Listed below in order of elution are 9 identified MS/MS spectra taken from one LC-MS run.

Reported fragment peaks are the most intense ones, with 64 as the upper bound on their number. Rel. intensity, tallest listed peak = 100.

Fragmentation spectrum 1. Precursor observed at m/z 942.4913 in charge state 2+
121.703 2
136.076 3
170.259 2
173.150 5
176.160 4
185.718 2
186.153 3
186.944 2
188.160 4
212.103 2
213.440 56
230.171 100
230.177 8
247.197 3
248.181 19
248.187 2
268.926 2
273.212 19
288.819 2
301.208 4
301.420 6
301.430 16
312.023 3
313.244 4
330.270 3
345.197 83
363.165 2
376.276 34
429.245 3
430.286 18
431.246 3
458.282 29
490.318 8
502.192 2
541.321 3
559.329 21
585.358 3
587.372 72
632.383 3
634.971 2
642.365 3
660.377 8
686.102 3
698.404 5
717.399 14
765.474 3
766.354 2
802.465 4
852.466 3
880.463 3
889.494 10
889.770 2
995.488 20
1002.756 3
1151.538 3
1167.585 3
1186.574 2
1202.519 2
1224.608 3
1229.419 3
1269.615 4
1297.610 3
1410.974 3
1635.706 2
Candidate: (tmt)-DITTGYDSSQPNK(tmt) (prob. 99%)
Matched intensity: 68%; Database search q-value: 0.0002; Neutral mass: 1882.968 Da
Peak identities: Y immonium 136.08, internal-PN 212.10, cleaved tag 230.17, b1 345.20, y1 376.28, a2 430.29, b2 458.28, y2 490.32, b3-18 541.32, b3 559.33, y3 587.37, a4 632.38, b4-18 642.37, b4 660.38, y4-17 698.40, b5 717.40, y5 802.47, a6 852.47, b6 880.46, y6 889.49, b7 995.49, b9-18 1151.54, y8 1167.59, y9 1224.61, a10 1269.62, b10 1297.61

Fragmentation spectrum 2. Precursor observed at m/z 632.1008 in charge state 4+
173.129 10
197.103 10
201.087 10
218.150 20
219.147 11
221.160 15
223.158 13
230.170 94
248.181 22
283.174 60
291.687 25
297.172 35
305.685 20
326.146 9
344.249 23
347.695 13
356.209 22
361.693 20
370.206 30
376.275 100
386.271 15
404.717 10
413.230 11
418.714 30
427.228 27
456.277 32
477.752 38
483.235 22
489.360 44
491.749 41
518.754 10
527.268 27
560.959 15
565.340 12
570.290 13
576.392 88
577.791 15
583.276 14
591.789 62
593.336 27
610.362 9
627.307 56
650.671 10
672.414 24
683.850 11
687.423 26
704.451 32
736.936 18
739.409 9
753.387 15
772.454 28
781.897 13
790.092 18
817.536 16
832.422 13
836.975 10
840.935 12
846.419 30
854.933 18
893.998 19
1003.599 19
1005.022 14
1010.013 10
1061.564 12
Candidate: (tmt)-RSHENEAEALRGEIQSLK(tmt) (prob. 99%)
Matched intensity: 74%; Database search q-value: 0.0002; Neutral mass: 2524.374 Da
Peak identities: internal-EA 201.09, cleaved tag 230.17, b3-17^2+ 297.17, b3^2+ 305.69, b4-17^2+ 361.69, b4^2+ 370.21, y1 376.28, b1 386.27, b5-17^2+ 418.71, b5^2+ 427.23, b2-17 456.28, b6-17^2+ 483.24, y2 489.36, b6^2+ 491.75, b7-17^2+ 518.75, b7^2+ 527.27, b13^3+ 570.29, y3 576.39, b8-17^2+ 583.28, b8^2+ 591.79, b3-17 593.34, b3 610.36, b9^2+ 627.31, b15^3+ 650.67, y10^2+ 672.41, b10^2+ 683.85, y4-17 687.42, y4 704.45, y11^2+ 736.94, b4 739.41, b11-17^2+ 753.39, y12^2+ 772.45, b12-17^2+ 781.90, y5 817.54, y13^2+ 836.98, b13-17^2+ 846.42, b13^2+ 854.93, y14^2+ 894.00, y7 1003.60, b16-18^2+ 1010.01, y17-18^2+ 1061.56

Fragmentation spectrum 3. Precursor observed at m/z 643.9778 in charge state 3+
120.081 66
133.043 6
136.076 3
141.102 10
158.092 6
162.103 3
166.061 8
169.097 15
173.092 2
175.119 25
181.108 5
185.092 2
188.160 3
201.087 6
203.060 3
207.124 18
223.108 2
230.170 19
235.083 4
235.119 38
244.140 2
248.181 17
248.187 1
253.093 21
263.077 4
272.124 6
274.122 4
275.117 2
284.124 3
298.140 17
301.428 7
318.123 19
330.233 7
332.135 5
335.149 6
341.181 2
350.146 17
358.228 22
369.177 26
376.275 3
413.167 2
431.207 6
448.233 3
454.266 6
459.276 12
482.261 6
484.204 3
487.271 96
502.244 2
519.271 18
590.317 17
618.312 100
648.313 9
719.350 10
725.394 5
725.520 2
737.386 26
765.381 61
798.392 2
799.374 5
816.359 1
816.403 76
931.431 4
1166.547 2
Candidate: (tmt)-QEMFPHDPAEALC(cam)R (prob. 99%)
Matched intensity: 89%; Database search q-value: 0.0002; Neutral mass: 1928.912 Da
Peak identities: F immonium 120.08, C(cam) immonium 133.04, internal-PA-28 141.10, y1-17 158.09, internal-PA 169.10, internal-AE-28 173.09, y1 175.12, internal-AE 201.09, internal-PH-28 207.12, cleaved tag 230.17, internal-PH 235.12, internal-HD 253.09, internal-AEA 272.12, internal-LC(cam) 274.12, internal-DPA 284.12, internal-PAE 298.14, y2-17 318.12, a1 330.23, y2 335.15, internal-PHD 350.15, b1 358.23, internal-PAEA 369.18, internal-DPAE 413.17, y3-17 431.21, y3 448.23, a2 459.28, internal-PAEAL 482.26, b2 487.27, y4-17 502.24, y4 519.27, a3 590.32, b3 618.31, y5 648.31, y6 719.35, a4 737.39, b4 765.38, b12^2+ 798.39, y7-17 799.37, y7 816.40, y8 931.43

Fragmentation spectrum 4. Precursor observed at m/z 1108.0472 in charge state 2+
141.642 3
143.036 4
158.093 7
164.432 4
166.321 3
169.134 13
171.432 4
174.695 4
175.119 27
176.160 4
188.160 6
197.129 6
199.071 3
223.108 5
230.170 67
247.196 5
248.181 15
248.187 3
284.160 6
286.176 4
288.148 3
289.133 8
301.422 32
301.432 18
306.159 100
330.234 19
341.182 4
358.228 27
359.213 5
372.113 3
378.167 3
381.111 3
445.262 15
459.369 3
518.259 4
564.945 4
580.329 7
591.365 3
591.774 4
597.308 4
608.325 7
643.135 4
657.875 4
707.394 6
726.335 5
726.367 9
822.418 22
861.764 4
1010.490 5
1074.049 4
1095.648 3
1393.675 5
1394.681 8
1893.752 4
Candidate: (tmt)-QSYVDTSPVAPVSYADMR (prob. 90%)
Matched intensity: 66%; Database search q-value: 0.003; Neutral mass: 2214.080 Da
Peak identities: y1-17 158.09, internal-PV-28 169.13, y1 175.12, internal-PV 197.13, cleaved tag 230.17, internal-SPV 284.16, y2-18 288.15, y2-17 289.13, y2 306.16, a1 330.23, b1 358.23, internal-YVD 378.17, b2 445.26, internal-PVSYA 518.26, a3 580.33, b3 608.33, b4 707.39, b5 822.42, b7 1010.49, y13 1393.68, y13 isotope 1394.68

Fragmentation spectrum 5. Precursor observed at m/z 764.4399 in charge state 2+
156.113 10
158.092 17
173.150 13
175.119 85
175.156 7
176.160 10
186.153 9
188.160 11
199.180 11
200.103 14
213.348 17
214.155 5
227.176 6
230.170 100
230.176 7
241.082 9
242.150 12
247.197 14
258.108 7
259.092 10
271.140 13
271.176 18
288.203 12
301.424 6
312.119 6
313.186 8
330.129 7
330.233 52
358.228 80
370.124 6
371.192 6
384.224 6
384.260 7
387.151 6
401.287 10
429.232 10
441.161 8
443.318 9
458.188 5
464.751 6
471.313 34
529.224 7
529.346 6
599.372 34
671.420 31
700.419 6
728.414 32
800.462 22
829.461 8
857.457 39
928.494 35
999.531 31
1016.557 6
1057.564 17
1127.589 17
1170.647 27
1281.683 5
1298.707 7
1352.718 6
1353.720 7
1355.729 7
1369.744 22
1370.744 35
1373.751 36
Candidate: (tmt)-QLQEEAAQLIR (prob. 99%)
Matched intensity: 76%; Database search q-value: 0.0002; Neutral mass: 1526.865 Da
Peak identities: y1-17 158.09, y1 175.12, internal-LI-28 199.18, internal-AQ 200.10, internal-LQ-28 214.16, internal-LI 227.18, cleaved tag 230.17, internal-EE-18 241.08, internal-LQ 242.15, internal-QE 258.11, internal-EE 259.09, internal-AAQ 271.14, y2-17 271.18, y2 288.20, internal-EEA-18 312.12, internal-AQL 313.19, internal-EEA 330.13, a1 330.23, b1 358.23, internal-LQE 371.19, internal-AAQL 384.22, y3-17 384.26, internal-QEE 387.15, y3 401.29, a2 443.32, internal-QEEA 458.19, b2 471.31, y4 529.35, b3 599.37, y6 671.42, a4 700.42, b4 728.41, y7 800.46, a5 829.46, b5 857.46, b6 928.49, b7 999.53, y9 1057.56, b8 1127.59, y10 1170.65

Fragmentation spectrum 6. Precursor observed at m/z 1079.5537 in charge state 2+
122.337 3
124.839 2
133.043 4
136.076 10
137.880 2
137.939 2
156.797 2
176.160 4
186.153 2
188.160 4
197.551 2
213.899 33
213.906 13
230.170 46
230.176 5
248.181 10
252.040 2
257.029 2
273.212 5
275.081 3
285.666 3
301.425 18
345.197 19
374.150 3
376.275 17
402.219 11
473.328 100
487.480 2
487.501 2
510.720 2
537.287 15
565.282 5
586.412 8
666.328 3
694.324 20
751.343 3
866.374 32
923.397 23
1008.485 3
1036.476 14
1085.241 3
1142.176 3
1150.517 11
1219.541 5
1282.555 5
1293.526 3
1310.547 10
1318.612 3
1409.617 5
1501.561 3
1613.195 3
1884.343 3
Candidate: (tmt)-DGYEGDGLNC(cam)VYIPK(tmt) (prob. 99%)
Matched intensity: 72%; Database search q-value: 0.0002; Neutral mass: 2157.093 Da
Peak identities: C(cam) immonium 133.04, Y immonium 136.08, cleaved tag 230.17, internal-NC(cam) 275.08, b1 345.20, internal-NC(cam)V 374.15, y1 376.28, b2 402.22, y2 473.33, a3 537.29, b3 565.28, y3 586.41, a4 666.33, b4 694.32, b5 751.34, b6 866.37, b7 923.40, a8 1008.49, b8 1036.48, b9 1150.52, a10 1282.56, b10-17 1293.53, b10 1310.55, b11 1409.62

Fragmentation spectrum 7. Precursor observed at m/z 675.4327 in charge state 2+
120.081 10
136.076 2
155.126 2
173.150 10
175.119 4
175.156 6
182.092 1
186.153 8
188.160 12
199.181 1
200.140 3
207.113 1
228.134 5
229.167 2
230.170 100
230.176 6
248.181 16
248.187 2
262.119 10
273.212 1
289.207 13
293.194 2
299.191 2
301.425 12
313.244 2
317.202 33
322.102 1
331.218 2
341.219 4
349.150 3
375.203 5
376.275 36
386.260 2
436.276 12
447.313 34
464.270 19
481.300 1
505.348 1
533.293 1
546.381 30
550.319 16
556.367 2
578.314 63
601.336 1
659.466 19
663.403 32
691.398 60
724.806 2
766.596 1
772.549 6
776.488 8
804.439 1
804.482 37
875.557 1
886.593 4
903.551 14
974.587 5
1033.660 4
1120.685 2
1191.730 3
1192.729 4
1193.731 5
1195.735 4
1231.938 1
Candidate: (tmt)-SFNLIVAK(tmt) (prob. 99%)
Matched intensity: 82%; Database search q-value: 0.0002; Neutral mass: 1348.851 Da
Peak identities: F immonium 120.08, internal-NL-28 200.14, internal-NL 228.13, cleaved tag 230.17, internal-FN 262.12, a1 289.21, b1 317.20, internal-NLI 341.22, internal-FNL 375.20, y1 376.28, a2 436.28, y2 447.31, b2 464.27, y3 546.38, a3 550.32, b3 578.31, y4 659.47, a4 663.40, b4 691.40, y5 772.55, a5 776.49, b5 804.48, a6 875.56, y6 886.59, b6 903.55, b7 974.59, y7 1033.66

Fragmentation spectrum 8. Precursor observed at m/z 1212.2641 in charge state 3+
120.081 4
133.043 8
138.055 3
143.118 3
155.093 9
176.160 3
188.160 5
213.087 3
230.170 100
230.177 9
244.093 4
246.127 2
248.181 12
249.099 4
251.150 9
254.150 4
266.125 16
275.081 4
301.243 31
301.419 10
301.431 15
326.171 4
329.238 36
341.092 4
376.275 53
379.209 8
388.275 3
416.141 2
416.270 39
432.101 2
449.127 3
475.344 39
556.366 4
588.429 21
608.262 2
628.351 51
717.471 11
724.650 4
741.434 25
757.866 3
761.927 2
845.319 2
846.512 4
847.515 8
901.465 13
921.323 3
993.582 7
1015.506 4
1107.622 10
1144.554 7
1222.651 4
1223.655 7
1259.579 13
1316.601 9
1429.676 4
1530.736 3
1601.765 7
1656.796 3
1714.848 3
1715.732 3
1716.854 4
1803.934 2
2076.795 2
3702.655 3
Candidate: (tmt)-VSPDLC(cam)NEDGLTALHQC(cam)C(cam)IDNFEEIVK(tmt) (prob. 99%)
Matched intensity: 80%; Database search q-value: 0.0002; Neutral mass: 3633.770 Da
Peak identities: F immonium 120.08, C(cam) immonium 133.04, internal-PD 213.09, cleaved tag 230.17, internal-NE 244.09, internal-LH 251.15, internal-HQ 266.13, internal-C(cam)N 275.08, a1 301.24, internal-PDL 326.17, b1 329.24, y1 376.28, internal-LHQ 379.21, a2 388.28, internal-NEDG 416.14, b2 416.27, internal-QC(cam)C(cam) 449.13, y2 475.34, y3 588.43, b4 628.35, y4 717.47, b5 741.43, y5 846.51, b6 901.47, y6 993.58, b7 1015.51, y7 1107.62, b8 1144.55, y8 1222.65, b9 1259.58, b10 1316.60, b11 1429.68, b12 1530.74, b13 1601.77, b14 1714.85

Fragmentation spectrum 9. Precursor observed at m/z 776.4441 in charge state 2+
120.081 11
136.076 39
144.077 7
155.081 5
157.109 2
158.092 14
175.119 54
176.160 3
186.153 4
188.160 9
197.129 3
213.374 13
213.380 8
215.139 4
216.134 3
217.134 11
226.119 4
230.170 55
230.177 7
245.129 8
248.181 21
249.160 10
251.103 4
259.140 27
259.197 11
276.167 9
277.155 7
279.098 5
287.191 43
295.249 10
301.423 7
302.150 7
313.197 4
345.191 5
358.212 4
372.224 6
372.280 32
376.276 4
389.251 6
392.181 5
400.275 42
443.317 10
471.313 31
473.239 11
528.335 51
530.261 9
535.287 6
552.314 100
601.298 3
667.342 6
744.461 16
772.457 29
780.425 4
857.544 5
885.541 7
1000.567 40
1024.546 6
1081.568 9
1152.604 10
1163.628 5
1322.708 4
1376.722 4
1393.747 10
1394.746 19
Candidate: (tmt)-GLAGPFLDYLTR (prob. 99%)
Matched intensity: 84%; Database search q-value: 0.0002; Neutral mass: 1550.874 Da
Peak identities: F immonium 120.08, Y immonium 136.08, internal-GP 155.08, y1-18 157.11, y1-17 158.09, y1 175.12, internal-LT-18 197.13, internal-LT 215.14, internal-PF-28 217.13, internal-AGP 226.12, cleaved tag 230.17, internal-PF 245.13, internal-YL-28 249.16, internal-DY-28 251.10, y2-17 259.14, a1 259.20, y2 276.17, internal-YL 277.16, internal-DY 279.10, b1 287.19, internal-GPF 302.15, internal-PFL 358.21, y3-17 372.22, a2 372.28, y3 389.25, internal-LDY 392.18, b2 400.28, a3 443.32, b3 471.31, internal-PFLD 473.24, b4 528.34, y4-17 535.29, y4 552.31, y5 667.34, a6 744.46, b6 772.46, y6 780.43, a7 857.54, b7 885.54, b8 1000.57, y8 1024.55, y9 1081.57, y10 1152.60, b9 1163.63

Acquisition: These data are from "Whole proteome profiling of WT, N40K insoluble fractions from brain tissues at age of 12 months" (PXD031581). The analysed material came from Mus musculus. Conditions of this sample: run type: fraction series; material: hippocampus; time: 12 months of age; extract: RIPA-insoluble fraction (8 M urea, 2% SDS); tmt mix: wild type and N40K transgenic; fraction: 36. Digested with trypsin. Fragment spectra were generated by HCD and measured on Q Exactive HF.